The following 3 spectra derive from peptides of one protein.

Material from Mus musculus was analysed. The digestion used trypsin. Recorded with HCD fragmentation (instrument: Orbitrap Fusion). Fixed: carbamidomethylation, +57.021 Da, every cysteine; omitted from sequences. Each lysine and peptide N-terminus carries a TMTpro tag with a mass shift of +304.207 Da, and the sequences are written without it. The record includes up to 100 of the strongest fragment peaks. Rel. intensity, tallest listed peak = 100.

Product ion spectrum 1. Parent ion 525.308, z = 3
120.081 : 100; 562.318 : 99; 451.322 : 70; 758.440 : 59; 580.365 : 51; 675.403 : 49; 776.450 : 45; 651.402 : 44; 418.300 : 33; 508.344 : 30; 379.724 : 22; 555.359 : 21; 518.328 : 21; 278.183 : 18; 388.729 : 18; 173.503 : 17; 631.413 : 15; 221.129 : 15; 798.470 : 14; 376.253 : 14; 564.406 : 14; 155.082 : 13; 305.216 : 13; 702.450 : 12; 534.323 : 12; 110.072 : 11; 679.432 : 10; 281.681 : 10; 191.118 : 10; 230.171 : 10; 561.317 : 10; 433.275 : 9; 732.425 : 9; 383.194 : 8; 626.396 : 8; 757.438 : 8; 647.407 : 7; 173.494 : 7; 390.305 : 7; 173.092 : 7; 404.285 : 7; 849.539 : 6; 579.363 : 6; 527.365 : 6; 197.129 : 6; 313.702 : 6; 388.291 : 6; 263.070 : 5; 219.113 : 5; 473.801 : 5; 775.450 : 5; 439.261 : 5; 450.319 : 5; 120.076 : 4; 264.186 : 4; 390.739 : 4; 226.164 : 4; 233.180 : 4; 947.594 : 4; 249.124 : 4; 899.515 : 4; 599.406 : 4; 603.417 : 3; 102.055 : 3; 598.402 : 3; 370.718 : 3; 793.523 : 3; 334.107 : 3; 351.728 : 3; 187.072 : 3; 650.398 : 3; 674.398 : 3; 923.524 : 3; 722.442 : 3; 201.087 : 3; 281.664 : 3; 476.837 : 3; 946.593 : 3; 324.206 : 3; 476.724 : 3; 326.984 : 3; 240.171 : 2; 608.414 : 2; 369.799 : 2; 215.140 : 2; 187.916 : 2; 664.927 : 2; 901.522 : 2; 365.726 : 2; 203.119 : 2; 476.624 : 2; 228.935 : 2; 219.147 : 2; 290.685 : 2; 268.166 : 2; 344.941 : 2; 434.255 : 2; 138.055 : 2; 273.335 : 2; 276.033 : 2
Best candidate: AGEITFAEK (confidence 99%)
Fragment matches: 102.06 is imm(E), 120.08 is imm(F), 173.09 is internal AE-CO, 187.07 is internal GE, 191.12 is internal FA-CO, 197.13 is internal IT-H2O, 201.09 is internal AE, 215.14 is internal IT, 219.11 is internal FA, 221.13 is internal TF-CO, 226.16 is y1²⁺, 249.12 is internal TF, 281.68 is y2-H2O²⁺, 290.69 is y2²⁺, 305.22 is tag ion, 376.25 is b1, 433.28 is b2, 451.32 is y1, 534.32 is a3, 562.32 is b3, 580.37 is y2, 647.41 is a4, 651.40 is y3, 675.40 is b4, 758.44 is b5-H2O, 776.45 is b5, 798.47 is y4, 899.52 is y5, 923.52 is b6
Probably co-isolated: LHAPGLDLK, charge 3, m/z 524.66; its peaks: 555.36 is b2, 564.41 is y2, 626.40 is b3, 679.43 is y3, 849.54 is y5, 946.59 is y6

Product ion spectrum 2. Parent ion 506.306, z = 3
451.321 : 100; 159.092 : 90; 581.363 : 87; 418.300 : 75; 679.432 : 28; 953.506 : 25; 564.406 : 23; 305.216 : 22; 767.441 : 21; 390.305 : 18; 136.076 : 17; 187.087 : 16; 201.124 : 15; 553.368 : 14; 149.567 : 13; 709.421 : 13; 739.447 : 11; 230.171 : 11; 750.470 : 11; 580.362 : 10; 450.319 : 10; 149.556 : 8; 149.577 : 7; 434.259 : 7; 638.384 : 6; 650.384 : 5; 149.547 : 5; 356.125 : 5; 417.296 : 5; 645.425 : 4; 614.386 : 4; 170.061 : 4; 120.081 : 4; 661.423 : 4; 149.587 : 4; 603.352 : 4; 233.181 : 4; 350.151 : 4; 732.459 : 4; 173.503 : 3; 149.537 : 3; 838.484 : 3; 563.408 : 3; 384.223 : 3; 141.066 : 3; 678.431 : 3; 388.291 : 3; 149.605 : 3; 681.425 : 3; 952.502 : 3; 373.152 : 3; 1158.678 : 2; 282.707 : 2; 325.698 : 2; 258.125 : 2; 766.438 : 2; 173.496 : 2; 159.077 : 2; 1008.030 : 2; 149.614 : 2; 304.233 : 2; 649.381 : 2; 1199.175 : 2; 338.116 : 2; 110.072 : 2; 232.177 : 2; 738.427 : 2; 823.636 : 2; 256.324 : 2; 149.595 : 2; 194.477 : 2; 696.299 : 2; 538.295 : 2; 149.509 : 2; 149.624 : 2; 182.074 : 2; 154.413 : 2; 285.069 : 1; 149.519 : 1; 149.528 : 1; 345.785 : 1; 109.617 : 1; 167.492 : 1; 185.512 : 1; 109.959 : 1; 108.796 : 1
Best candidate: LYWADLK (confidence 99%)
Fragment matches: 136.08 is imm(Y), 159.09 is imm(W), 258.13 is internal WA, 282.71 is y2²⁺, 305.22 is tag ion, 350.15 is internal YW, 373.15 is internal WAD, 390.31 is a1, 418.30 is b1, 451.32 is y1, 553.37 is a2, 564.41 is y2, 581.36 is b2, 661.42 is y3-H2O, 679.43 is y3, 732.46 is y4-H2O, 739.45 is a3, 750.47 is y4, 767.44 is b3, 838.48 is b4, 953.51 is b5

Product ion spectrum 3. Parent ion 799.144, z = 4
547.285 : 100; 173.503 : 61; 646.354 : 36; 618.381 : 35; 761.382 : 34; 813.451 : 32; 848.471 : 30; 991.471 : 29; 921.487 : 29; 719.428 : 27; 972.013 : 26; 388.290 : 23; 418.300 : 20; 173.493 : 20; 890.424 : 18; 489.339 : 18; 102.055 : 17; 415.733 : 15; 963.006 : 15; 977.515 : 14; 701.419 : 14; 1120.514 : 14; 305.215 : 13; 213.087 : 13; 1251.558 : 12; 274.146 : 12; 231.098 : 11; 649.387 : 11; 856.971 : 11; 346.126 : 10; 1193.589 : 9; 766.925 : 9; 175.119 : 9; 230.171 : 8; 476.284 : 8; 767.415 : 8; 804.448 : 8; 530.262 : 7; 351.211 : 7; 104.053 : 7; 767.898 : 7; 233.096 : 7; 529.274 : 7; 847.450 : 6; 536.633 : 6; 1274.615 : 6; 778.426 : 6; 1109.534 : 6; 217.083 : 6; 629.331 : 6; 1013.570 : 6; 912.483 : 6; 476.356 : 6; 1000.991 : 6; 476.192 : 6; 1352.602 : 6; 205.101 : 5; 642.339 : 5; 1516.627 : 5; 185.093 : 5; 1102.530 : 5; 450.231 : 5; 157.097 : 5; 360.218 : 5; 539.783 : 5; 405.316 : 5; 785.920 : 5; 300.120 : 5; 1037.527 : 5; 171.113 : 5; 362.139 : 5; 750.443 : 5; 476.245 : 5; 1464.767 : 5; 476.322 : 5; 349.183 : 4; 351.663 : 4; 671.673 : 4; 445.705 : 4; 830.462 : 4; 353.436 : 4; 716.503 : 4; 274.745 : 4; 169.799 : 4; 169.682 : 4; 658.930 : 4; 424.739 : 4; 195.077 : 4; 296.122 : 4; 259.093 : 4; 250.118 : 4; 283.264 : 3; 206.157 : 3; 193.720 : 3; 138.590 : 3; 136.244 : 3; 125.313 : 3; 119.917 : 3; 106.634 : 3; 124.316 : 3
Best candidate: LAETEETDKSETMETEDVPTSSR (confidence 99%)
Fragment matches: 102.06 is imm(E), 104.05 is imm(M), 175.12 is y1, 205.10 is internal TM-CO, 213.09 is internal ET-H2O, 217.08 is internal TD, 231.10 is internal ET, 233.10 is internal TM, 259.09 is internal EE, 274.15 is y5²⁺, 305.22 is tag ion, 346.13 is internal ETD, 349.18 is y3, 362.14 is internal ETM, 418.30 is b1, 450.23 is y4, 489.34 is b2, 529.27 is y5-H2O, 530.26 is y5-NH3, 547.29 is y5, 618.38 is b3, 629.33 is y6-NH3, 646.35 is y6, 649.39 is internal TDK, 701.42 is b4-H2O, 719.43 is b4, 761.38 is y7, 778.43 is internal ETDK, 804.45 is b9-H2O²⁺, 813.45 is b9²⁺, 830.46 is b5-H2O, 848.47 is b5, 856.97 is b10²⁺, 890.42 is y8, 912.48 is b11-H2O²⁺, 921.49 is b11²⁺, 963.01 is b12-H2O²⁺, 972.01 is b12²⁺, 977.52 is b6, 991.47 is y9, 1000.99 is y15²⁺, 1037.53 is b13²⁺, 1120.51 is y10, 1193.59 is b8, 1251.56 is y11, 1274.62 is b17²⁺, 1352.60 is y12

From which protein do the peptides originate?
Transferrin receptor protein 1 (Tfrc, Q62351).

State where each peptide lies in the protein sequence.
LAETEETDKSETMETEDVPTSSR (101-123), LYWADLK (124-130), AGEITFAEK (261-269).

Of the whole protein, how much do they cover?
In residues: 39 of 763, or 5%.